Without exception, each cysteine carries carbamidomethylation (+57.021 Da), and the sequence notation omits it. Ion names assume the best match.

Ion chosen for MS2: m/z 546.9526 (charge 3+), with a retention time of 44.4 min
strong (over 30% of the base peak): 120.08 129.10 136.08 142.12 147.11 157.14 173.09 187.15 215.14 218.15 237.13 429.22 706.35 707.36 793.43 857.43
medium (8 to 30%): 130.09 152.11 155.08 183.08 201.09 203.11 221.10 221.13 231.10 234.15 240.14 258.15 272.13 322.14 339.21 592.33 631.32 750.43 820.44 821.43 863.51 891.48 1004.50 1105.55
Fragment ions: y1 (147.11), y2 (234.15), y7 (857.43), y7++ (429.22), y8 (1004.50), y9 (1105.55), y11++ (631.32), b2 (215.14), y1-H2O (129.10), y1-NH3 (130.09), y7-CH4SO (793.43), a2 (187.15), internal GVT-H2O (240.14), internal GVT (258.15), internal TYG (322.14), imm. F (120.08), imm. Y (136.08)
Candidate: LTYGVTFPM[+15.9949]HEISK
Probability: 99%
Calculated mass: 1637.8123 Da
Mass error: +14.4 ppm
Explained intensity: 47%
Bonds covered: 7 of 13
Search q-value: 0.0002
Precursor neutral mass: 1637.836 Da

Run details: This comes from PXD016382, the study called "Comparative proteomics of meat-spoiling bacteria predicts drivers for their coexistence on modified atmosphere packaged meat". Digested with trypsin. Precursors were fragmented using HCD; instrument: Q Exactive HF-X.